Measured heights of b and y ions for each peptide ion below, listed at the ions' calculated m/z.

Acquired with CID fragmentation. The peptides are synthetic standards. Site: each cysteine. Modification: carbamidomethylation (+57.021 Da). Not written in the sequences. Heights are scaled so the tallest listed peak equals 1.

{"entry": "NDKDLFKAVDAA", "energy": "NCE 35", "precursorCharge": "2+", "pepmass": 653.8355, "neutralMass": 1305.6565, "peaks": [[230.077,0.03,"b2"],[276.119,0.05,"y3"],[287.663,0.01,"y6++"],[358.172,0.04,"b3"],[375.187,0.03,"y4"],[417.740,0.02,"y8++"],[431.227,0.03,"b7++"],[446.225,0.06,"y5"],[466.745,0.08,"b8++"],[473.199,0.16,"b4"],[475.253,0.02,"y9++"],[516.280,0.21,"b9++"],[539.301,0.29,"y10++"],[574.320,1.00,"y6"],[586.283,0.24,"b5"],[596.814,0.12,"y11++"],[609.312,0.24,"b11++"],[721.388,0.25,"y7"],[733.352,0.35,"b6"],[834.472,0.20,"y8"],[861.446,0.16,"b7"],[932.484,0.13,"b8"],[949.499,0.33,"y9"],[1031.552,0.21,"b9"],[1077.594,0.05,"y10"],[1146.579,0.03,"b10"]]}

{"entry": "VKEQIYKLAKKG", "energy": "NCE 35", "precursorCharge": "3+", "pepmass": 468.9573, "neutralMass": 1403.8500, "peaks": [[204.134,0.04,"y2"],[228.171,0.06,"b2"],[258.679,0.04,"y5++"],[322.726,0.04,"y6++"],[332.229,0.02,"y3"],[357.213,0.02,"b3"],[403.266,0.05,"y4"],[404.258,0.05,"y7++"],[445.261,0.03,"b7++"],[460.800,0.06,"y8++"],[501.803,0.08,"b8++"],[516.350,0.12,"y5"],[524.829,0.07,"y9++"],[537.321,0.03,"b9++"],[589.351,1.00,"y10++"],[598.356,0.06,"b5"],[601.369,0.17,"b10++"],[644.445,0.07,"y6"],[653.398,0.23,"y11++"],[761.419,0.03,"b6"],[807.509,0.03,"y7"],[889.514,0.01,"b7"],[920.593,0.01,"y8"],[1073.635,0.01,"b9"]]}

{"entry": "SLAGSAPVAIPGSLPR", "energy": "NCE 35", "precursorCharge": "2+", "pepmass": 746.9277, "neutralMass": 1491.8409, "peaks": [[272.172,0.03,"y2"],[385.256,0.02,"y3"],[416.214,0.02,"b5"],[487.251,0.13,"b6"],[503.806,0.04,"y10++"],[529.309,0.01,"y5"],[539.324,0.02,"y11++"],[626.362,0.95,"y6"],[646.870,0.11,"y14++"],[683.372,0.03,"b8"],[703.412,0.02,"y15++"],[739.446,0.12,"y7"],[754.409,0.02,"b9"],[810.483,0.10,"y8"],[867.493,0.21,"b10"],[909.552,0.02,"y9"],[1006.604,1.00,"y10"],[1077.641,0.09,"y11"],[1108.600,0.01,"b13"],[1164.674,0.02,"y12"],[1221.695,0.04,"y13"]]}

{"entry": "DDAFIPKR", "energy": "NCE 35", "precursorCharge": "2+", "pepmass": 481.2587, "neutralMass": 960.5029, "peaks": [[175.119,0.06,"y1"],[231.061,0.16,"b2"],[257.179,0.04,"y4++"],[302.098,0.35,"b3"],[303.214,0.05,"y2"],[330.713,0.12,"y5++"],[366.232,0.73,"y6++"],[400.267,1.00,"y3"],[423.745,0.36,"y7++"],[449.167,0.34,"b4"],[513.351,0.53,"y4"],[562.251,0.10,"b5"],[660.419,0.33,"y5"],[731.456,0.09,"y6"]]}

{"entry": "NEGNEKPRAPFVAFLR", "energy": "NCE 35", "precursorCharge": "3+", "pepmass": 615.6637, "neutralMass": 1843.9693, "peaks": [[244.093,0.06,"b2"],[301.114,0.02,"b3"],[415.157,0.03,"b4"],[425.253,0.03,"y7++"],[435.271,0.02,"y3"],[460.771,0.01,"y8++"],[463.228,0.03,"b8++"],[498.746,0.02,"b9++"],[506.309,0.07,"y4"],[538.822,0.02,"y9++"],[544.200,0.08,"b5"],[547.273,0.02,"b10++"],[587.348,0.82,"y10++"],[605.377,0.07,"y5"],[651.396,0.17,"y11++"],[670.341,0.01,"b12++"],[672.295,0.02,"b6"],[705.860,0.03,"b13++"],[715.917,0.10,"y12++"],[752.445,0.02,"y6"],[769.348,0.01,"b7"],[772.938,0.19,"y13++"],[779.394,0.02,"b14++"],[801.449,1.00,"y14++"],[835.936,0.03,"b15++"],[849.498,0.07,"y7"],[865.970,0.09,"y15++"],[920.535,0.03,"y8"]]}

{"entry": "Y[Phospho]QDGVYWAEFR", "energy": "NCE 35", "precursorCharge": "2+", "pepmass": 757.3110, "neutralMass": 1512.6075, "peaks": [[322.187,0.15,"y2"],[354.677,0.15,"y5++"],[372.096,0.19,"b2"],[451.230,0.15,"y3"],[487.122,0.06,"b3"],[514.253,0.01,"y8++"],[522.267,0.37,"y4"],[544.144,0.15,"b4"],[571.767,0.28,"y9++"],[635.796,0.11,"y10++"],[643.212,0.35,"b5"],[708.346,0.54,"y5"],[806.276,0.16,"b6"],[871.410,1.00,"y6"],[970.478,0.06,"y7"],[992.355,0.23,"b7"],[1027.500,0.18,"y8"],[1063.392,0.12,"b8"],[1142.526,0.40,"y9"],[1192.435,0.10,"b9"],[1270.585,0.01,"y10"],[1339.503,0.04,"b10"]]}

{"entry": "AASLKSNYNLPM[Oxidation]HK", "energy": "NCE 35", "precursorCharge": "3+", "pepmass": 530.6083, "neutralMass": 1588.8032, "peaks": [[216.107,0.03,"y3++"],[230.114,0.02,"b3"],[236.150,0.02,"b5++"],[264.634,0.28,"y4++"],[279.666,0.04,"b6++"],[284.172,0.30,"y2"],[321.176,0.16,"y5++"],[336.687,0.06,"b7++"],[343.198,0.07,"b4"],[378.197,0.27,"y6++"],[418.219,0.24,"b8++"],[431.207,0.15,"y3"],[459.729,0.46,"y7++"],[471.293,0.36,"b5"],[475.241,0.40,"b9++"],[516.750,0.27,"y8++"],[528.260,0.07,"y4"],[558.325,0.19,"b6"],[560.266,0.21,"y9++"],[580.309,0.04,"b11++"],[624.314,0.03,"y10++"],[641.344,0.74,"y5"],[672.367,1.00,"b7"],[680.856,0.12,"y11++"],[722.356,0.85,"b13++"],[724.372,0.05,"y12++"],[755.387,0.97,"y6"],[759.890,0.03,"y13++"],[835.431,0.33,"b8"],[918.450,0.14,"y7"],[949.474,0.80,"b9"],[1032.493,0.03,"y8"],[1062.558,0.22,"b10"],[1119.525,0.05,"y9"]]}

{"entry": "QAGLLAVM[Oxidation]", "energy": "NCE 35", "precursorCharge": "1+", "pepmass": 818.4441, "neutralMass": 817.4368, "peaks": [[265.122,0.10,"y2"],[336.159,0.16,"y3"],[370.208,0.05,"b4"],[449.243,0.20,"y4"],[483.293,0.25,"b5"],[554.330,0.41,"b6"],[562.327,0.05,"y5"],[619.348,0.21,"y6"],[653.398,1.00,"b7"],[690.385,0.03,"y7"]]}

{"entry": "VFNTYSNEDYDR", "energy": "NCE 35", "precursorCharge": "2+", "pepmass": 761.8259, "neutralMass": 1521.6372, "peaks": [[247.144,0.05,"b2"],[290.146,0.04,"y2"],[361.187,0.07,"b3"],[453.209,0.08,"y3"],[462.235,0.11,"b4"],[531.212,0.01,"y8++"],[568.236,0.11,"y4"],[581.736,0.03,"y9++"],[625.298,0.22,"b5"],[638.757,0.20,"y10++"],[697.279,0.10,"y5"],[712.330,0.13,"b6"],[811.322,0.19,"y6"],[826.373,0.02,"b7"],[898.354,1.00,"y7"],[955.416,0.05,"b8"],[1061.417,0.42,"y8"],[1070.443,0.04,"b9"],[1162.465,0.21,"y9"],[1233.506,0.02,"b10"],[1276.508,0.27,"y10"],[1348.533,0.03,"b11"]]}

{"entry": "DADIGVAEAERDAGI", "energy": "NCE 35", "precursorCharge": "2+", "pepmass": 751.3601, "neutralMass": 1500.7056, "peaks": [[302.098,0.12,"b3"],[415.182,0.09,"b4"],[472.204,0.09,"b5"],[515.762,0.02,"y10++"],[531.289,0.21,"y5"],[544.273,0.02,"y11++"],[571.272,0.49,"b6"],[600.815,0.17,"y12++"],[621.784,0.03,"b12++"],[642.309,0.26,"b7"],[657.302,0.02,"b13++"],[658.328,0.10,"y13++"],[660.331,0.25,"y6"],[685.813,0.02,"b14++"],[693.847,0.04,"y14++"],[731.368,0.30,"y7"],[771.352,0.19,"b8"],[842.389,0.24,"b9"],[860.411,0.42,"y8"],[931.448,1.00,"y9"],[971.432,0.16,"b10"],[1030.516,0.15,"y10"],[1087.538,0.68,"y11"],[1200.622,0.03,"y12"]]}

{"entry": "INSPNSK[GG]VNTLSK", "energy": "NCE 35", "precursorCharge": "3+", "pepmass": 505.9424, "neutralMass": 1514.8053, "peaks": [[228.134,0.12,"b2"],[234.145,0.02,"y2"],[281.663,0.01,"y5++"],[315.166,0.03,"b3"],[331.198,0.01,"y6++"],[347.229,0.01,"y3"],[428.220,0.01,"b7++"],[448.277,0.05,"y4"],[452.267,0.03,"y7++"],[477.754,0.03,"b8++"],[495.783,0.06,"y8++"],[526.262,0.02,"b5"],[552.804,0.02,"y9++"],[562.320,0.14,"y5"],[601.330,0.14,"y10++"],[613.294,0.02,"b6"],[641.841,0.01,"b11++"],[644.846,1.00,"y11++"],[661.388,0.12,"y6"],[685.357,0.03,"b12++"],[701.868,0.23,"y12++"]]}

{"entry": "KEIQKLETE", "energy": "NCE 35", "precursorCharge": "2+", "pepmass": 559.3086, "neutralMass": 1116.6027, "peaks": [[249.108,0.02,"y2"],[258.145,0.21,"b2"],[371.229,0.46,"b3"],[378.151,0.04,"y3"],[430.740,0.04,"y7++"],[435.258,0.02,"b7++"],[485.782,0.10,"b8++"],[491.235,0.10,"y4"],[495.261,0.06,"y8++"],[499.287,0.40,"b4"],[619.330,0.56,"y5"],[627.382,0.40,"b5"],[740.466,0.04,"b6"],[747.388,0.31,"y6"],[860.472,0.98,"y7"],[869.509,0.02,"b7"],[970.557,0.02,"b8"],[989.515,1.00,"y8"]]}

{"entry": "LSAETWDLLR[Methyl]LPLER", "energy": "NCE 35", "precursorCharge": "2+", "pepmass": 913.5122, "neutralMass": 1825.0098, "peaks": [[304.162,0.01,"y2"],[401.203,0.02,"b4"],[417.246,0.01,"y3"],[455.795,0.04,"y7++"],[502.251,0.02,"b5"],[512.337,1.00,"y8++"],[514.298,0.36,"y4"],[569.851,0.05,"y9++"],[627.382,0.52,"y5"],[662.890,0.02,"y10++"],[688.330,0.01,"b6"],[705.393,0.02,"b12++"],[713.414,0.57,"y11++"],[761.935,0.03,"b13++"],[777.936,0.20,"y12++"],[797.499,0.06,"y6"],[803.357,0.11,"b7"],[813.454,0.13,"y13++"],[826.456,0.04,"b14++"],[856.970,0.10,"y14++"],[916.441,0.01,"b8"],[1023.667,0.25,"y8"],[1029.525,0.03,"b9"],[1138.694,0.03,"y9"],[1199.642,0.21,"b10"],[1312.726,0.18,"b11"],[1409.779,0.02,"b12"],[1522.863,0.05,"b13"],[1651.905,0.49,"b14"]]}

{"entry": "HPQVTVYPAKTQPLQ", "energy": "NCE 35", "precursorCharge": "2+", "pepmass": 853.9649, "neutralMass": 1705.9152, "peaks": [[357.213,0.47,"y3"],[662.362,0.27,"b6"],[714.414,0.13,"y6"],[736.909,0.33,"y13++"],[780.930,0.20,"b14++"],[785.452,1.00,"y7"],[825.425,0.53,"b7"],[882.504,0.87,"y8"],[993.515,0.13,"b9"],[1045.568,0.80,"y9"],[1121.610,0.07,"b10"],[1144.636,0.13,"y10"],[1245.684,0.33,"y11"],[1344.752,0.47,"y12"],[1350.716,0.53,"b12"],[1472.811,0.60,"y13"]]}